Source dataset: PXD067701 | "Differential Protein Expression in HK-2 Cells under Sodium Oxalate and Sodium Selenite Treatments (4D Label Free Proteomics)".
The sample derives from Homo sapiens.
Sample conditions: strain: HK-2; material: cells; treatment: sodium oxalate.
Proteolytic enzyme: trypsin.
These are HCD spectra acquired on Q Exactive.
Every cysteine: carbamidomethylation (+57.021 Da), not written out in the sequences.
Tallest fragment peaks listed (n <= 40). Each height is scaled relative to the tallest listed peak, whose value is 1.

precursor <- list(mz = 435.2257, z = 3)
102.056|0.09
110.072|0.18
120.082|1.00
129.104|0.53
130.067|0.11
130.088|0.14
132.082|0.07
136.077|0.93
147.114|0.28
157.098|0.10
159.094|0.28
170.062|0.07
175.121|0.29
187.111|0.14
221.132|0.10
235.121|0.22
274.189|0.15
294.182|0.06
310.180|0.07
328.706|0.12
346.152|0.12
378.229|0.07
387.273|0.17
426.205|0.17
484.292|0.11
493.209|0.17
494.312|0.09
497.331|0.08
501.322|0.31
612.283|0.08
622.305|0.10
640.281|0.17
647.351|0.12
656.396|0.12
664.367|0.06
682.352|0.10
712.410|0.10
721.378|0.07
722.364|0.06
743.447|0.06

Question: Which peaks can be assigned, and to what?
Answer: 175.121 is y1, 274.189 is y2, 387.273 is y3, 501.322 is y4, 664.367 is y5, 235.121 is b2, 493.209 is b4, 640.281 is b5, 484.292 is y4-NH3, 647.351 is y5-NH3, 346.152 is b3-H2O, 612.283 is a5, 102.056 is imm E, 110.072 is imm H, 120.082 is imm F, 136.077 is imm Y

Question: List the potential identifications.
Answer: HPEEFYNLVR
Estimated probability: 99%

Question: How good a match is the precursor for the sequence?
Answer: A theoretical m/z of 435.2192 puts the error at +15.0 ppm.

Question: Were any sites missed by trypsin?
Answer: Missed sites: 0.

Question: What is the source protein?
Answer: Squalene synthase (FDFT1, P37268), residues 9 to 18.